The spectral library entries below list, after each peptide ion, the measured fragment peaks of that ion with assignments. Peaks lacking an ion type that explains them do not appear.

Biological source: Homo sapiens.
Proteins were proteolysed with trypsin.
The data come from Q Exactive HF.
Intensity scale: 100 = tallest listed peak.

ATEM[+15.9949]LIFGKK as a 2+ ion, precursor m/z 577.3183
102.055 8 imm(E)
120.081 9 imm(F)
129.102 100 y1-H2O
130.086 17 y1-NH3
145.097 23 a2
147.113 30 y1
155.081 9 b2-H2O
173.092 19 b2
332.230 10 y3
333.190 5 internal FGK
479.297 30 y4
509.800 7 y9-CH4SO²⁺
541.807 6 y9²⁺
592.381 11 y5
705.456 21 y6
788.498 22 y7-CH4SO
852.495 9 y7
981.532 7 y8
P(correct): 99%

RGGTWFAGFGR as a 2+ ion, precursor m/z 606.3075
112.087 5 imm(R-NH3)
120.081 40 imm(F)
157.108 10 y1-H2O
158.093 24 y1-NH3
159.091 7 imm(W)
175.118 35 y1
215.114 9 y2-NH3
558.278 9 b5
597.301 10 parent-H2O²⁺
597.793 100 parent-NH3²⁺
654.342 5 y6
688.309 5 b6-NH3
705.348 8 b6
833.400 20 b8
1055.501 35 y10
P(correct): 99%

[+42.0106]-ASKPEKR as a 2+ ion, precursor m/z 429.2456
114.055 3 b1
175.119 29 y1
183.077 2 b2-H2O
198.124 9 internal SK-H2O
216.134 34 internal SK
227.102 2 internal PE
265.157 6 y4²⁺
286.188 3 y2-NH3
303.214 49 y2
311.170 6 b3-H2O
329.204 6 y5²⁺
372.720 9 y6²⁺
420.241 2 parent-H2O²⁺
512.281 6 y4-NH3
529.309 100 y4
657.398 6 y5
744.436 8 y6
P(correct): 99%

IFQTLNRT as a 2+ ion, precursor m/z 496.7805
101.071 21 imm(Q)
102.056 7 y1-H2O
120.081 100 imm(F)
233.164 56 a2
261.159 11 b2
276.135 9 internal FQ
276.167 5 y2
357.698 23 y6-H2O²⁺
390.210 7 y3
503.293 18 y4
604.343 56 y5
714.388 10 y6-H2O
715.369 10 y6-NH3
732.399 77 y6
879.466 27 y7
P(correct): 99%